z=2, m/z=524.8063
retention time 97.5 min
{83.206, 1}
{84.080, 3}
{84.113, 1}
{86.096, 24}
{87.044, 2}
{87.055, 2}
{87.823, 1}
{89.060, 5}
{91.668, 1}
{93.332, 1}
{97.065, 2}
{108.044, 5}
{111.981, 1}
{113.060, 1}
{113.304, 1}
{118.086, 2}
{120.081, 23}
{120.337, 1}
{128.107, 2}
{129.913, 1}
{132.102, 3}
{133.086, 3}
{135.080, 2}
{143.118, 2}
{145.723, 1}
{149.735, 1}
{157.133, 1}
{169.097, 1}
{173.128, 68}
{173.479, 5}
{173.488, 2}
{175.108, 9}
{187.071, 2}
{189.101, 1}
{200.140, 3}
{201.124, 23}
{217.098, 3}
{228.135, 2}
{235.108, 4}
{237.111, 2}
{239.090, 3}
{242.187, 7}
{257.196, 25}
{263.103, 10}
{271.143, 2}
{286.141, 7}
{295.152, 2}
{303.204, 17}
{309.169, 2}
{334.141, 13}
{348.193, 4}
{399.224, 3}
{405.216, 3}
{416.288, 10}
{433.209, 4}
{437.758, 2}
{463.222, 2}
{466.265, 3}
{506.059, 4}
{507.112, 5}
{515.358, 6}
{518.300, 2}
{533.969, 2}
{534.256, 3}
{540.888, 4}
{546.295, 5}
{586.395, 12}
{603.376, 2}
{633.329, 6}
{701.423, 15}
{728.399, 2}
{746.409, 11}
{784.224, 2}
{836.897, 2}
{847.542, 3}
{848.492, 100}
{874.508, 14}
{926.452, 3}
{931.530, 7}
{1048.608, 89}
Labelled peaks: {"y1 +V": 118.086, "y2 +G": 175.108, "y3 +K": 303.204, "y4 +L": 416.288, "y5 +V": 515.358, "y6 +A": 586.395, "y7 +D": 701.423, "y8 +F": 848.492, "b2 +SI": 201.124, "b3 +F": 348.193, "b4 +D": 463.222, "b5 +A": 534.256, "b6 +V": 633.329, "b7 +L": 746.409, "b8 +K": 874.508, "b8(2+)": 437.758, "b9 +G": 931.530, "b9(2+)": 466.265, "b7-18": 728.399, "a2": 173.128, "p": 1048.608, "int(DA)": 187.071, "int(FD-28)": 235.108, "int(LK)": 242.187, "int(FD)": 263.103, "int(DAV)": 286.141, "int(FDA)": 334.141, "int(DAVL)": 399.224, "int(FDAV)": 433.209, "imm K-17": 84.080, "imm L/I": 86.096, "imm F": 120.081}
What it could be:
1. SIFDAVLKGV	99%
Intensity explained: 79%; Cleavages seen: 8 of 9; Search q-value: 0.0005; Source protein: Intermembrane lipid transfer protein VPS13B (VPS13B, Q7Z7G8); Location: 1978-1987; Precursor neutral mass: 1047.598 Da

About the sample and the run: Sample: Homo sapiens. The sample: run type: fraction series; strain: SK-N-MC expressing HLA-A*02:01; material: cells; health: Ewing sarcoma; treatment: untreated; extract: HLA class I peptides (bb7.2 immunoprecipitation); fraction: 9. The peptides were analyzed without enzymatic digestion. The measurements were made on Orbitrap Fusion.